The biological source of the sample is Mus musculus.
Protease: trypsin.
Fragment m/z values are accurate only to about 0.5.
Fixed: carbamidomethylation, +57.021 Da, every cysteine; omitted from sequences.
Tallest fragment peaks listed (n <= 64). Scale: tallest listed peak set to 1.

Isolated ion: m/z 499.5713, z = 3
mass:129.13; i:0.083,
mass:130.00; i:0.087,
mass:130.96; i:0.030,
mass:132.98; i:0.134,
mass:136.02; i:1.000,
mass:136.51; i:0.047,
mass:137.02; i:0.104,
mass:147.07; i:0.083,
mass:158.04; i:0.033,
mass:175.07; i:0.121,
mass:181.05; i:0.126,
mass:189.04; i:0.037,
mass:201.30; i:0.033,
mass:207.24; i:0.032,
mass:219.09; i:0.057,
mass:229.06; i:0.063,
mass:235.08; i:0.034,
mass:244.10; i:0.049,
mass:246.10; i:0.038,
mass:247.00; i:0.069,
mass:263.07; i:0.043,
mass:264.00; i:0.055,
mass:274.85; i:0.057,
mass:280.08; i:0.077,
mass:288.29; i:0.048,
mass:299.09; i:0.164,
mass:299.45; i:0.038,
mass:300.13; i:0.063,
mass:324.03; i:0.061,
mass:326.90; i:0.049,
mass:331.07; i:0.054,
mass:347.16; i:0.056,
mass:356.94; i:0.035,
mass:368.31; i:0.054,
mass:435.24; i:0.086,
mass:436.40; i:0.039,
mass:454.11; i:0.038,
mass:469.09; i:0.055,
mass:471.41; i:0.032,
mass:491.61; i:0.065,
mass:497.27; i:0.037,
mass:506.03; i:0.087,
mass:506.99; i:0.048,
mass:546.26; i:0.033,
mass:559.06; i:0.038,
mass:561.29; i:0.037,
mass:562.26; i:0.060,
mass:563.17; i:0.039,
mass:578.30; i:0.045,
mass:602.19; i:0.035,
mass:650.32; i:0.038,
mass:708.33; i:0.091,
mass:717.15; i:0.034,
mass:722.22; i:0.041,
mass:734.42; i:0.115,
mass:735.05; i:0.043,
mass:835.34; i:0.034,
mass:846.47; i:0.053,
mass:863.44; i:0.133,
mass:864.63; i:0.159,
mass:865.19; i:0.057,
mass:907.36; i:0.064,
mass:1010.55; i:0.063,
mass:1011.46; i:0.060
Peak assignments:
175.07	y1
288.29	y2
435.24	y3
368.31	y6^2
863.44	y7
1010.55	y8
506.03	y8^2
469.09	b3-18
299.09	a2
136.02	imm. Y
Matches:
* YYCFQGN[Deamidated]KFLR, 85%
* YYCFQ[Deamidated]GNKFLR, 10%
Modified residues: deamidation on N7 | Theoretical neutral mass: 1495.6918 Da | Precursor mass error: +0.2 ppm | Share of listed intensity explained: 37% | Bond coverage: 6 of 10 | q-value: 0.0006 | Order not fixed by the main ion series: Y1-C3, G6-K8